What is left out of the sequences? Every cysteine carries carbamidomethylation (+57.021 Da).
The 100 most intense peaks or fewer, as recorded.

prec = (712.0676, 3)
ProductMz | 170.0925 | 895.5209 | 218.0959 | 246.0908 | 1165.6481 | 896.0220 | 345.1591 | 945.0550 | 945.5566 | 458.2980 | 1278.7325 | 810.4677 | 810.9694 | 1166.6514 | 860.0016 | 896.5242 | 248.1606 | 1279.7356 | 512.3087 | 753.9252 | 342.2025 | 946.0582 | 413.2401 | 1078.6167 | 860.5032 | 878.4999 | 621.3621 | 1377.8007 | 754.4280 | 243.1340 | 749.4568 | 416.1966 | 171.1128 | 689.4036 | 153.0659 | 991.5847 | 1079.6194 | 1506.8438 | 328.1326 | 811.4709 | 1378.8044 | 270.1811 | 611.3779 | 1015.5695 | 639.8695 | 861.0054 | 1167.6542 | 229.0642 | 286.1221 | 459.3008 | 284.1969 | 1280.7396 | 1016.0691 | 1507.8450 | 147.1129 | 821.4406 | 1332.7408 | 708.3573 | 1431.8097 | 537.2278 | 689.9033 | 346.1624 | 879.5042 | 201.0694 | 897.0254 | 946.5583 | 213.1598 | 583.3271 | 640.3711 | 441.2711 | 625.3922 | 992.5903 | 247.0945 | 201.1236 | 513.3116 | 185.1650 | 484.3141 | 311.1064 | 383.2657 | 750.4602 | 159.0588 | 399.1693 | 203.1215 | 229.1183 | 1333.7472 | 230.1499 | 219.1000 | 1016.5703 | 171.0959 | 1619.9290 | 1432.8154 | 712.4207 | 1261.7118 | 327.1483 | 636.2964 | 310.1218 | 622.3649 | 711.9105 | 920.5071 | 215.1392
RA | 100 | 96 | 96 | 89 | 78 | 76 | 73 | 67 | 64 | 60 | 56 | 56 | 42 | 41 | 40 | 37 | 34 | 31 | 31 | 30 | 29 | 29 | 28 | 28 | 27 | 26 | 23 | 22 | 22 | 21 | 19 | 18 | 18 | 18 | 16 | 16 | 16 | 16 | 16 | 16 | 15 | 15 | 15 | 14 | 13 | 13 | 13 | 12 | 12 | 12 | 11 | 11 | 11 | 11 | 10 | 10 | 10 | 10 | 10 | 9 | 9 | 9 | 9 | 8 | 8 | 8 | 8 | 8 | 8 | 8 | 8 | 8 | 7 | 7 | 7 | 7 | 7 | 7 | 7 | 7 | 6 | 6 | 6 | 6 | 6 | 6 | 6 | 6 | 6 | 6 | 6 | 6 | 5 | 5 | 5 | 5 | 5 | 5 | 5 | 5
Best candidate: NMVAVLEVISSLEKYPITK (very strong, 99%)
Monoisotopic mass: 2133.1755 Da; Mass error: +2.5 ppm; Matched intensity: 84%; Backbone bonds with an ion: 16 of 18; Source protein: Mediator of RNA polymerase II transcription subunit 26 (MED26, O95402); Protein positions: 27-45
Fragment matches: 895.5209 is y16^2+ | 218.0959 is a2 | 246.0908 is b2 | 1165.6481 is y10 | 896.0220 is y16^2+ iso1 | 345.1591 is b3 | 945.0550 is y17^2+ | 945.5566 is y17^2+ iso1 | 458.2980 is y4 | 1278.7325 is y11 | 810.4677 is y14^2+ | 810.9694 is y14^2+ iso1 | 1166.6514 is y10 iso1 | 860.0016 is y15^2+ | 896.5242 is y16^2+ iso2 | 248.1606 is y2 | 1279.7356 is y11 iso1 | 753.9252 is y13^2+ | 342.2025 is VLE internal | 946.0582 is y17^2+ iso2 | 413.2401 is AVLE internal | 1078.6167 is y9 | 860.5032 is y15^2+ iso1 | 878.4999 is y7 | 621.3621 is y5 | 1377.8007 is y12 | 754.4280 is y13^2+ iso1 | 243.1340 is LE internal | 749.4568 is y6 | 416.1966 is b4 | 171.1128 is VA internal | 689.4036 is y12^2+ | 991.5847 is y8 | 1079.6194 is y9 iso1 | 1506.8438 is y13 | 328.1326 is b3-NH3 | 811.4709 is y14^2+ iso2 | 1378.8044 is y12 iso1 | 270.1811 is VAV internal | 639.8695 is y11^2+ | 861.0054 is y15^2+ iso2 | 1167.6542 is y10 iso2 | 229.0642 is b2-NH3 | 459.3008 is y4 iso1 | 284.1969 is AVL internal | 1280.7396 is y11 iso2 | 1507.8450 is y13 iso1 | 147.1129 is y1 | 689.9033 is y12^2+ iso1 | 346.1624 is b3 iso1 | 879.5042 is y7 iso1 | 897.0254 is y16^2+ iso3 | 946.5583 is y17^2+ iso3 | 213.1598 is VL internal | 583.3271 is y10^2+ | 640.3711 is y11^2+ iso1 | 441.2711 is y4-NH3 | 992.5903 is y8 iso1 | 247.0945 is b2 iso1 | 201.1236 is IS internal | 185.1650 is VL-CO internal | 383.2657 is VAVL internal | 750.4602 is y6 iso1 | 399.1693 is b4-NH3 | 229.1183 is EV internal | 230.1499 is y2-H2O | 219.1000 is a2 iso1 | 1619.9290 is y14 | 1261.7118 is y11-NH3 | 327.1483 is b3-H2O | 622.3649 is y5 iso1 | 215.1392 is IT internal

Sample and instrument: Species sampled: Homo sapiens. The sample: strain: HEK293T; material: cells; treatment: MAGED2 R446C bait; genotype: MAGED2 R446C. Protease used: trypsin. These are HCD spectra.